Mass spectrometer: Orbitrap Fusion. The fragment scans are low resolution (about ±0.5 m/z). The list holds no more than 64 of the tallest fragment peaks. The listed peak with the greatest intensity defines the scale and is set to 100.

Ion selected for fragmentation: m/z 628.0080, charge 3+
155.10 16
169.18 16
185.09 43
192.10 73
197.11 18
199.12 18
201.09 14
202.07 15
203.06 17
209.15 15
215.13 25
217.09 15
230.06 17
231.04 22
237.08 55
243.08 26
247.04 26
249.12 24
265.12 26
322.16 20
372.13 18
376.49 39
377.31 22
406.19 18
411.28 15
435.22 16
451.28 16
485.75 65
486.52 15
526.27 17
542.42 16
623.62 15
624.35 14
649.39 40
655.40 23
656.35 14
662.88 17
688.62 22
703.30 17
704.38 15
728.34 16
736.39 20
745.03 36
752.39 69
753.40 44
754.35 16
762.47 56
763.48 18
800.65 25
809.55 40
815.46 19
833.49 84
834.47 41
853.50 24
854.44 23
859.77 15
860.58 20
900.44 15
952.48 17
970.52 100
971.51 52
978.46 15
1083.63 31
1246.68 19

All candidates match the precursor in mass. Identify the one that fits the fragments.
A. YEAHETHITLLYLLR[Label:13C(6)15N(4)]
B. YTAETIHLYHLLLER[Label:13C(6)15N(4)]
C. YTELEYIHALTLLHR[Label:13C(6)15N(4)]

Answer: C (YTELEYIHALTLLHR[Label:13C(6)15N(4)]). b and y ions matched in the spectrum: 6 for A, 5 for B and 17 for C.

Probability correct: 99%
Annotation: y1 185.09, a2 237.08, b2-H2O 247.04, b2 265.12, y2 322.16, y3 435.22, y8²⁺ 485.75, y9²⁺ 542.42, y10²⁺ 624.35, y5 649.39, y11²⁺ 688.62, y12²⁺ 745.03, y6 762.47, y6 13C 763.48, y13²⁺ 809.55, y7-H2O 815.46, y7 833.49, y7 13C 834.47, y8 970.52, y8 13C 971.51, y9 1083.63, y10 1246.68